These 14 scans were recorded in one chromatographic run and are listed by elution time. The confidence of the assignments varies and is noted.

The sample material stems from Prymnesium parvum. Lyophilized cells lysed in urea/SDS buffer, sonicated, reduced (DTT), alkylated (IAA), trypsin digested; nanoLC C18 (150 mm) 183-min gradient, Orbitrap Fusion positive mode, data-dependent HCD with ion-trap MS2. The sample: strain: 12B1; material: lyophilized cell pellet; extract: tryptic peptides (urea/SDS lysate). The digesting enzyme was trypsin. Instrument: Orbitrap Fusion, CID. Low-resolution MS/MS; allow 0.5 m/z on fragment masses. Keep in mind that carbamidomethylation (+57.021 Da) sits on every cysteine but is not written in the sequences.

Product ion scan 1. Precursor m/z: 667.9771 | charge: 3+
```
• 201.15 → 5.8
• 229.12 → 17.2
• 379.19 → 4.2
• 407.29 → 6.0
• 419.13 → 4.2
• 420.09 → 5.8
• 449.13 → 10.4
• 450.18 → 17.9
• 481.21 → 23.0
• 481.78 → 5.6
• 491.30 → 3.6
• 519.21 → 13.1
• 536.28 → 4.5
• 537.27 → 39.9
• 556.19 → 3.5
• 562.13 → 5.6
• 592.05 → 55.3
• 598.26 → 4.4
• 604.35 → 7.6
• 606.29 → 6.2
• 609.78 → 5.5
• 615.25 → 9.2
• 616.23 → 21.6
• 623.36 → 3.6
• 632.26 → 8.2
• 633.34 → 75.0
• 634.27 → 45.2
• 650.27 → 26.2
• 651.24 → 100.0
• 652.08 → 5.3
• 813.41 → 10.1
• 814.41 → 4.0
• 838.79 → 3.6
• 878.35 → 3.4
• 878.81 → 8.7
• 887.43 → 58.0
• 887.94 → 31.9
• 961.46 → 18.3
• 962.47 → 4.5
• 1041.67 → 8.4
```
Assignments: 491.30 = y4; 606.29 = y5 +D; 961.46 = y8 +PEE; 481.21 = y8^2; 609.78 = y11^2 +GAE; 838.79 = y15^2; 887.43 = y16^2 +P; 592.05 = y16^3; 229.12 = b2 +VE; 1041.67 = b10; 651.24 = b6-H2O; 201.15 = a2; 813.41 = a8; 878.81 = y16-H2O^2 or y16-NH3^2; 652.08 = b6-H2O isotope; 962.47 = y8 isotope
Rank 1: VEPTKNDGAEPEEDESKK (highly likely, 90%)
Precursor mass error: -4.0 ppm | Matched intensity: 48% | Bonds covered: 6 of 17 | Protein's organism: Prymnesium parvum | Order not fixed by the main ion series: V1-E2, T4-D7, G8-E10, P11-E13, E15-K18

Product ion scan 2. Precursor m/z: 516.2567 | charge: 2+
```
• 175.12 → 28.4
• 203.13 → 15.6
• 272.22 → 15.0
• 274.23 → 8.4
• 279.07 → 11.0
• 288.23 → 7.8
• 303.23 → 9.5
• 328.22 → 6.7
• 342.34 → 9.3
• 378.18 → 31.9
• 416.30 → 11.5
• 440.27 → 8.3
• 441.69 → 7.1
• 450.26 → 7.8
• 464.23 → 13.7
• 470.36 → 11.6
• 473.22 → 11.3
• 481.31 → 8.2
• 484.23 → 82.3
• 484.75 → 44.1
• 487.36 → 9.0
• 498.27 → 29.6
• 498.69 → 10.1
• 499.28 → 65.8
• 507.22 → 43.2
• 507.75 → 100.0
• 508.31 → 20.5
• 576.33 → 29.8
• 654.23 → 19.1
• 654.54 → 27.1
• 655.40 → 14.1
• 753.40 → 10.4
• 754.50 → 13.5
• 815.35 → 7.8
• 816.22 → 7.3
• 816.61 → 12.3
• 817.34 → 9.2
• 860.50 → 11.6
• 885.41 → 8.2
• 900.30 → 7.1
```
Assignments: 175.12 = y1 +R; 303.23 = y2 +Q; 416.30 = y3 +I; 654.23 = y5 +HT; 753.40 = y6 +V; 279.07 = b2 +MM(ox); 378.18 = b3 +V; 441.69 = y7-H2O^2; 507.22 = parent-H2O^2
Rank 1: MM(ox)VHTIQR (about even, 55%) or M(ox)MVHTIQR (about even, 45%)
Positional isomers that this scan does not fully resolve.
Protein's organism: Prymnesium parvum

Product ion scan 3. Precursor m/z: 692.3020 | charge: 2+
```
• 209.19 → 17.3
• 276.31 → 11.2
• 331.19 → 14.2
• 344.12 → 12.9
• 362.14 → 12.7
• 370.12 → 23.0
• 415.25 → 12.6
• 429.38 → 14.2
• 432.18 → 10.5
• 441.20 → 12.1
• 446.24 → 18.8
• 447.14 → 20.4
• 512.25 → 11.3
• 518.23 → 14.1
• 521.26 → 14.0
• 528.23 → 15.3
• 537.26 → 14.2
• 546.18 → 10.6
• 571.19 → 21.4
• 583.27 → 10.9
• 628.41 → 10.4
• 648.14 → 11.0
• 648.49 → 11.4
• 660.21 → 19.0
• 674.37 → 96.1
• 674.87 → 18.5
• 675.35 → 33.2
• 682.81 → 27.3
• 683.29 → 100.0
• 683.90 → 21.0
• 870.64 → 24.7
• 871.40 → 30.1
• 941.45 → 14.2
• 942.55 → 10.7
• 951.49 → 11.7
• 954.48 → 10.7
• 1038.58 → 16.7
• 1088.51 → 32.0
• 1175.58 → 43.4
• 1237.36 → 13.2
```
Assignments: 537.26 = y5; 362.14 = y7^2 +GE; 870.64 = y8 +M(ox); 1088.51 = y10 +SM; 1175.58 = y11 +S; 209.19 = b2 +AH; 331.19 = b6^2; 1237.36 = b12; 683.29 = parent-H2O^2
Rank 1: AHSSMM(ox)GEGYAVK (more likely than not, 70%) or AHSSM(ox)MGEGYAVK (less likely, 30%)
Positional isomers that this scan does not fully resolve.
Protein's organism: Prymnesium parvum

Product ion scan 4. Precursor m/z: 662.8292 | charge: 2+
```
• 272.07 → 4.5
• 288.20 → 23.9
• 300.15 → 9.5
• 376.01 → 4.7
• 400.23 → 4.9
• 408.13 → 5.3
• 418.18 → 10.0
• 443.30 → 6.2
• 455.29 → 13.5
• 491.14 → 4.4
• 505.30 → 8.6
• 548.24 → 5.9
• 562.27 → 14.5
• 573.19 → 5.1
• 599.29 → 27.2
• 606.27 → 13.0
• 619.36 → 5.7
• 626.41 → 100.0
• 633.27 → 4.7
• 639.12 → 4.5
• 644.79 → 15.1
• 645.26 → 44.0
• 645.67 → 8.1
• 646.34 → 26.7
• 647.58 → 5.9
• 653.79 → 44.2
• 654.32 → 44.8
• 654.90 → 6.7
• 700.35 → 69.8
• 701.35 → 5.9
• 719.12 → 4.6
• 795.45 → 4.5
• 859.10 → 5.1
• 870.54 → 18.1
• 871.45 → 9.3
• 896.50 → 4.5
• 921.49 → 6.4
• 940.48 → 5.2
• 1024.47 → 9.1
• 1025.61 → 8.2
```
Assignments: 418.18 = y4; 505.30 = y5 +S; 606.27 = y6 +T; 921.49 = y9 +DTV; 599.29 = y12^2 +SST; 719.12 = b8; 400.23 = y4-H2O; 376.01 = a5; 491.14 = a6; 653.79 = parent-H2O^2
Rank 1: GASSTDTVTSGLTK (highly likely, 90%)
Precursor mass error: -6.0 ppm | Matched intensity: 21% | Bonds covered: 5 of 13 | Protein's organism: Prymnesium parvum | Order not fixed by the main ion series: G1-A2, S3-T5, D6-V8, G11-K14

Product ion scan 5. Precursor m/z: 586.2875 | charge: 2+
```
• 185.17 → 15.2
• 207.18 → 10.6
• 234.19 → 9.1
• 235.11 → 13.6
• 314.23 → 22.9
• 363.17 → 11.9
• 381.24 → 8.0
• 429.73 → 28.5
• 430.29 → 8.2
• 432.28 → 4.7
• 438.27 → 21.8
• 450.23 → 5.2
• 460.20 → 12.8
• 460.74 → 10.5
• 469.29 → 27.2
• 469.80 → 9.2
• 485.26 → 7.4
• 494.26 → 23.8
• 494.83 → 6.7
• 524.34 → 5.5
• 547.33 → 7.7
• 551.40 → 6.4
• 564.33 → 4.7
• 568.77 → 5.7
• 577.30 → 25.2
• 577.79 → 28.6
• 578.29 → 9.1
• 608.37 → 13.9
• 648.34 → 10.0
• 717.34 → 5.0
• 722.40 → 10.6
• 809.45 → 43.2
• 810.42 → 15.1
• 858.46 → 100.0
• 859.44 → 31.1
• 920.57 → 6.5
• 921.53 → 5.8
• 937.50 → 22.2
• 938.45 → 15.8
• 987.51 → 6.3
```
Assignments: 234.19 = y2 +SK; 381.24 = y3 +F; 438.27 = y4 +G; 551.40 = y5 +L; 608.37 = y6 +G; 722.40 = y7 +N; 809.45 = y8 +S; 937.50 = y9 +Q; 469.29 = y9^2; 235.11 = b2 +YA; 363.17 = b3 +Q; 450.23 = b4 +S; 564.33 = b5 +N; 432.28 = b4-H2O; 547.33 = b5-NH3; 717.34 = b7-NH3; 207.18 = a2; 577.30 = parent-H2O^2; 810.42 = y8 isotope
Rank 1: YAQSNGLGFSK (almost certain, 99%)
Precursor mass error: -5.5 ppm | Matched intensity: 42% | Bonds covered: 8 of 10 | Protein's organism: Prymnesium parvum | Order not fixed by the main ion series: Y1-A2, S10-K11

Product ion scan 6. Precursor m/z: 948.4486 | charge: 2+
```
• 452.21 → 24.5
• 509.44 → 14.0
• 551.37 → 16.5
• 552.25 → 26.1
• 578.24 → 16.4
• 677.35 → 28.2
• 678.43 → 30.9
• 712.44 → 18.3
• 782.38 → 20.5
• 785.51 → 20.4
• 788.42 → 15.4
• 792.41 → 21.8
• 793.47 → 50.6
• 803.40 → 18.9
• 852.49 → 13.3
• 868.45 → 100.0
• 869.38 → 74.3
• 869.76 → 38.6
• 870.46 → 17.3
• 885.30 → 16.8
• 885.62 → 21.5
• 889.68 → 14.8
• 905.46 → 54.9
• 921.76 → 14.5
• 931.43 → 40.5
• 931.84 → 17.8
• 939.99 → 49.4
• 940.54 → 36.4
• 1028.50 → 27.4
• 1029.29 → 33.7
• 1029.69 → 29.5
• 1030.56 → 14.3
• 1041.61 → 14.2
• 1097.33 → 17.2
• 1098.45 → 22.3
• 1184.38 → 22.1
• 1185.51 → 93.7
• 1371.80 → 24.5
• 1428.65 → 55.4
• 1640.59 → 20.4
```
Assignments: 551.37 = y5; 868.45 = y8 +PGY; 1097.33 = y11 +GGD; 1184.38 = y12 +S; 712.44 = b7; 1028.50 = b11; 452.21 = b4-NH3; 509.44 = b5-NH3; 782.38 = b8-NH3
Rank 1: QQLVGSVSGGDPGYSETSK (about even, 60%)

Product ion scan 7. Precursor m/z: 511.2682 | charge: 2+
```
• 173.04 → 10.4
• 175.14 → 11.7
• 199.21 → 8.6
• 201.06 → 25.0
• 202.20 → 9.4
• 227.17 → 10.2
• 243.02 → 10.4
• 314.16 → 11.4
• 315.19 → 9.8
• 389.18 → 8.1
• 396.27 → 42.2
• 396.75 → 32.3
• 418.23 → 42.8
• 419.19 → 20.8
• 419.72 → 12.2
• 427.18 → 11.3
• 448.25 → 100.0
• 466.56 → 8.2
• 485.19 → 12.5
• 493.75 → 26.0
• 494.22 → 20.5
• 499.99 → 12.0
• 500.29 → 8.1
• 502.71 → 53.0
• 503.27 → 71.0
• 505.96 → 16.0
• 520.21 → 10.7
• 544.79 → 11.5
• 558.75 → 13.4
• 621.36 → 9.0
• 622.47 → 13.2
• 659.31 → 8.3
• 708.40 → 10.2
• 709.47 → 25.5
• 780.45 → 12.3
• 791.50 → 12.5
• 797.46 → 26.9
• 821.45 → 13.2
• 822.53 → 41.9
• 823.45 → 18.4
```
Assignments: 175.14 = y1 +R; 389.18 = y3 +TL; 520.21 = y4 +M; 621.36 = y5 +T; 708.40 = y6 +S; 821.45 = y7 +L; 201.06 = b2 +AE; 314.16 = b3 +L; 173.04 = a2; 502.71 = parent-H2O^2
Rank 1: AELSTMTLR (almost certain, 99%)
Precursor mass error: -5.4 ppm | Matched intensity: 20% | Bonds covered: 6 of 8 | Protein's organism: Prymnesium parvum | Order not fixed by the main ion series: A1-E2, T7-L8

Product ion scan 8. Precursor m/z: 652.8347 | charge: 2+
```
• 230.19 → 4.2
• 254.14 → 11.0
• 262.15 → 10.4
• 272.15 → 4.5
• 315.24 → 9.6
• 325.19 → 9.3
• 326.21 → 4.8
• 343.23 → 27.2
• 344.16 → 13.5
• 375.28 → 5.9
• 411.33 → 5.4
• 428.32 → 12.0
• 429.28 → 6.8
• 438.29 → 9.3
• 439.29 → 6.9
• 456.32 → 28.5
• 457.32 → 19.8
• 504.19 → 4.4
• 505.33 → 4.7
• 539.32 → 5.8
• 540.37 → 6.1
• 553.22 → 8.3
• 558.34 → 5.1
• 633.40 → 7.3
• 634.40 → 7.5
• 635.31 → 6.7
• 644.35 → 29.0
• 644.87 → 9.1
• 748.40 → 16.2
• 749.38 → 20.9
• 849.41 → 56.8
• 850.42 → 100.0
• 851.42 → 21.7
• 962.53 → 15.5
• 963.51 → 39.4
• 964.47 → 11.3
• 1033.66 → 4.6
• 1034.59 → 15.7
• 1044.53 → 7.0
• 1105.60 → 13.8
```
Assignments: 262.15 = y2 +SR; 375.28 = y3 +L; 504.19 = y4 +E; 633.40 = y5 +E; 748.40 = y6 +D; 849.41 = y7 +T; 962.53 = y8 +I; 1033.66 = y9 +A; 272.15 = b3 +LSA; 343.23 = b4 +A; 456.32 = b5 +I; 254.14 = b3-H2O; 325.19 = b4-H2O; 438.29 = b5-H2O; 539.32 = b6-H2O; 540.37 = b6-NH3; 315.24 = a4; 428.32 = a5
Rank 1: LSAAITDEELSR (almost certain, 99%)
Precursor mass error: -5.4 ppm | Matched intensity: 40% | Bonds covered: 8 of 11 | Protein's organism: Prymnesium parvum | Order not fixed by the main ion series: L1-A3, S11-R12

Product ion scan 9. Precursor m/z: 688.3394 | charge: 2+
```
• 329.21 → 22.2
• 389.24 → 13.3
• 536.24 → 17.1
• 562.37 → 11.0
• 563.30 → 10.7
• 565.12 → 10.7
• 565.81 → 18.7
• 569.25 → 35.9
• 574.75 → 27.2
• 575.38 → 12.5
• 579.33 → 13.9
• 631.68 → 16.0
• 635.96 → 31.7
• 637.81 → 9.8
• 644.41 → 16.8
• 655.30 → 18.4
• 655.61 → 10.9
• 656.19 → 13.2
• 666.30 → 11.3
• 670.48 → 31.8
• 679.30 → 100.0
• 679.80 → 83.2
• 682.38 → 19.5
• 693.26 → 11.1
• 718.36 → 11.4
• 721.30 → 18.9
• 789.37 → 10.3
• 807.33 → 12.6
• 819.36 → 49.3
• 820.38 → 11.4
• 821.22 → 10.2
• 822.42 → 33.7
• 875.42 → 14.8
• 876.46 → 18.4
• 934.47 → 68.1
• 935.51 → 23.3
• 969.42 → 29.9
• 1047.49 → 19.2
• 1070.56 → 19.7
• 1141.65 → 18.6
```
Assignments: 569.25 = y4; 682.38 = y5 +L; 819.36 = y6 +H; 934.47 = y7 +D; 1047.49 = y8 +I; 574.75 = y9^2 +T; 329.21 = b3 +LNT; 807.33 = b7; 789.37 = b7-H2O; 679.30 = parent-H2O^2; 820.38 = y6 isotope; 935.51 = y7 isotope
Rank 1: LNTIDHLCFSR (almost certain, 99%)
Precursor mass error: -5.2 ppm | Matched intensity: 43% | Bonds covered: 6 of 10 | Order not fixed by the main ion series: L1-N2, C8-R11

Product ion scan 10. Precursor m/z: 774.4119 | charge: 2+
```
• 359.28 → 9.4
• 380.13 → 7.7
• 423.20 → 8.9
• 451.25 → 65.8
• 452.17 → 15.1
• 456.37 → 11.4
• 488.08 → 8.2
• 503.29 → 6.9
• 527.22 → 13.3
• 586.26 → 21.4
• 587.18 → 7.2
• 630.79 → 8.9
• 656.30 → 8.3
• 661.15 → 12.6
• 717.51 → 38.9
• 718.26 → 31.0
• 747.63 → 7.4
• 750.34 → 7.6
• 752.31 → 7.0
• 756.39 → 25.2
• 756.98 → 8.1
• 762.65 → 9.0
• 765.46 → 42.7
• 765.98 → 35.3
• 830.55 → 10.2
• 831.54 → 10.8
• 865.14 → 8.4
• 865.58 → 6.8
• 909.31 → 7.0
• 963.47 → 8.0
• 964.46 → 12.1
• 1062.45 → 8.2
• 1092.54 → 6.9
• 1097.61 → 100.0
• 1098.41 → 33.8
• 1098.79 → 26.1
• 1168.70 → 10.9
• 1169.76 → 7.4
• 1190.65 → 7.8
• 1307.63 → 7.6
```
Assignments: 586.26 = y6; 830.55 = y8 +LM; 1097.61 = y11 +PGI; 1168.70 = y12 +A; 380.13 = b5; 451.25 = b6 +A; 831.54 = b10; 423.20 = a6; 717.51 = y7 or y15^2; 765.46 = parent-H2O^2; 452.17 = b6 isotope; 1169.76 = y12 isotope
Rank 1: GGPPAAPGILMPASSPK (highly likely, 90%)
Precursor mass error: -5.5 ppm | Matched intensity: 49% | Bonds covered: 5 of 16 | Protein's organism: Prymnesium parvum | Order not fixed by the main ion series: G1-A5, P7-I9, P12-K17

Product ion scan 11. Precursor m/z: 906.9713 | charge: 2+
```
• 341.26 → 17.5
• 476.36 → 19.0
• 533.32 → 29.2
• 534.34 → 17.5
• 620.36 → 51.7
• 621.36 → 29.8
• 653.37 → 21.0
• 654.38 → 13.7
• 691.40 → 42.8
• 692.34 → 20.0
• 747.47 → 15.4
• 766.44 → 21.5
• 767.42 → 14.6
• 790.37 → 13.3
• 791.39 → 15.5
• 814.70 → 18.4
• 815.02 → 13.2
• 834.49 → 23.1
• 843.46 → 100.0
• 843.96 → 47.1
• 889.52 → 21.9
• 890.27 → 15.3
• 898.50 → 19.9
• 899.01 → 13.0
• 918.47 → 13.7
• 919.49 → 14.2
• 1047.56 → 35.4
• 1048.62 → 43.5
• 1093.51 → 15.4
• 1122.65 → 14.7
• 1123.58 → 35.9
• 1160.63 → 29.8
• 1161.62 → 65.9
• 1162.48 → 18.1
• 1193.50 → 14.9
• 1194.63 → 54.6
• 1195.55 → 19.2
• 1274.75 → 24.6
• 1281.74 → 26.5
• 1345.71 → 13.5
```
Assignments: 476.36 = y4; 533.32 = y5 +G; 620.36 = y6 +S; 691.40 = y7 +A; 790.37 = y8 +V; 918.47 = y9 +Q; 1047.56 = y10 +E; 1160.63 = y11 +I; 653.37 = b7; 766.44 = b8 +I; 1122.65 = b11 +EQV; 1193.50 = b12 +A; 692.34 = y7 isotope
Rank 1: GAPQDAIIEQVASGSTLR (highly likely, 90%)
Precursor mass error: -5.3 ppm | Matched intensity: 31% | Bonds covered: 8 of 17 | Protein's organism: Prymnesium parvum | Order not fixed by the main ion series: G1-I7, S15-R18

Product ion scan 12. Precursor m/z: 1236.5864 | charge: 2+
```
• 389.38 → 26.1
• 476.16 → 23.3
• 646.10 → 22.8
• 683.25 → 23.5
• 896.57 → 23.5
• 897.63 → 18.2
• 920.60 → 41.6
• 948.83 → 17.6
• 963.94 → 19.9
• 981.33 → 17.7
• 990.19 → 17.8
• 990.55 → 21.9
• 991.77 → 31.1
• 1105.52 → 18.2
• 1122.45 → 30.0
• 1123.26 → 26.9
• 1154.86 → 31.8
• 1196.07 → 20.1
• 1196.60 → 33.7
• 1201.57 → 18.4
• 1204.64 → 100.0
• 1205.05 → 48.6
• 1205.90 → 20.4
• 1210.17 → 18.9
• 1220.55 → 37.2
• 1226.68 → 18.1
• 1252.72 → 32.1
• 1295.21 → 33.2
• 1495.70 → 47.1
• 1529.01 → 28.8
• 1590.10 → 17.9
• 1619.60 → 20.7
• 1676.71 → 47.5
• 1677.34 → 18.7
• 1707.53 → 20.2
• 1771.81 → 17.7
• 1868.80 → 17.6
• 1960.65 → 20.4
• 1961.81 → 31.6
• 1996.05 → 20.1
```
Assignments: 389.38 = y3 +LEK; 1220.55 = y10; 1619.60 = y13 +HFD; 1676.71 = y14 +G; 1960.65 = y17 +GNI; 981.33 = y17^2; 1122.45 = y20^2 +AIV; 683.25 = b7; 990.55 = b10 +IGH; 1252.72 = b12 +FD; 1495.70 = b14 +NE; 1771.81 = y15-H2O; 1996.05 = b18-NH3
Rank 1: NNAIVGNIGHFDNEIQM(ox)EALEK (highly likely, 90%)
Precursor mass error: -6.8 ppm | Matched intensity: 33% | Bonds covered: 9 of 21 | Order not fixed by the main ion series: A3-V5, G6-N7, F11-D12, N13-E14, I15-A19, L20-K22

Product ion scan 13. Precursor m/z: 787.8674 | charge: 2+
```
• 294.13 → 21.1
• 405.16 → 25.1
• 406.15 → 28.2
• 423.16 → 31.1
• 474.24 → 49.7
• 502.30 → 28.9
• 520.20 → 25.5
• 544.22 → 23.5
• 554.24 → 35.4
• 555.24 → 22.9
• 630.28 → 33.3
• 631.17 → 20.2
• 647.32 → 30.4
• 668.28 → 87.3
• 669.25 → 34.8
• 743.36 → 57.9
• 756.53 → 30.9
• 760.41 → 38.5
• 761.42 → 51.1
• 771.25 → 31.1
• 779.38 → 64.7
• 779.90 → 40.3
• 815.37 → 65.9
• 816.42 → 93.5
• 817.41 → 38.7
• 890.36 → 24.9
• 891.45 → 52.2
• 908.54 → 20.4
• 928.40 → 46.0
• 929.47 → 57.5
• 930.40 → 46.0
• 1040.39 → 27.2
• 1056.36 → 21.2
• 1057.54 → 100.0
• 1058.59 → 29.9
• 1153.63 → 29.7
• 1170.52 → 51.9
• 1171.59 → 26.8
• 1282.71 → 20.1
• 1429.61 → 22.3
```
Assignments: 294.13 = y2 +M(ox)K; 423.16 = y3 +E; 554.24 = y4 +M; 668.28 = y5 +N; 815.37 = y6 +F; 928.40 = y7 +I; 1056.36 = y8 +Q; 406.15 = b4; 647.32 = b6 +LQ; 760.41 = b7 +I; 405.16 = y3-H2O; 1429.61 = y11-NH3; 502.30 = b5-NH3; 630.28 = b6-NH3; 890.36 = b8-NH3; 520.20 = y8-H2O^2 or y8-NH3^2; 743.36 = b7-NH3 or y12-H2O^2; 669.25 = y5 isotope
Rank 1: AGNYLQIFNMEM(ox)K (almost certain, 98%)
Precursor mass error: -4.2 ppm | Matched intensity: 41% | Bonds covered: 8 of 12 | Protein's organism: Prymnesium parvum | Order not fixed by the main ion series: A1-Y4, M12-K13

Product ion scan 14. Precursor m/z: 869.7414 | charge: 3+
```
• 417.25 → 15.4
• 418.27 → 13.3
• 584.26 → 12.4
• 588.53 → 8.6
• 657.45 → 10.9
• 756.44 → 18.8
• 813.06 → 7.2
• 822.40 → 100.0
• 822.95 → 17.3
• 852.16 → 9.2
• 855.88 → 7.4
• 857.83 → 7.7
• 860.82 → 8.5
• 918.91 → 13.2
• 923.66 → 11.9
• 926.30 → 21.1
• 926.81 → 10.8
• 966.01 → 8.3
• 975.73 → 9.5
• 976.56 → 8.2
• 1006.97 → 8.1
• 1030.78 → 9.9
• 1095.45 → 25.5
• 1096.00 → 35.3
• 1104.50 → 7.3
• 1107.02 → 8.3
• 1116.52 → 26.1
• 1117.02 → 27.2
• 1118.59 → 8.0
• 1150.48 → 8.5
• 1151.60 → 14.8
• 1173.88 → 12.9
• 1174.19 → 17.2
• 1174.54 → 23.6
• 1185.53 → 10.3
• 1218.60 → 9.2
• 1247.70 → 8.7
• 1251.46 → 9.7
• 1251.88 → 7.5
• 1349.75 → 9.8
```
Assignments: 926.30 = y16^2; 1117.02 = y20^2; 1174.19 = y21^2 +D; 1247.70 = y22^2 +F; 657.45 = b6; 756.44 = b7 +V; 966.01 = b17^2; 1030.78 = b18^2 +E
Rank 1: LFDPALVGGEMSREEWLESPGCK (highly likely, 90%)
Precursor mass error: -4.7 ppm | Matched intensity: 20% | Bonds covered: 7 of 22 | Protein's organism: Prymnesium parvum | Order not fixed by the main ion series: P4-L6, G8-L17, S19-K23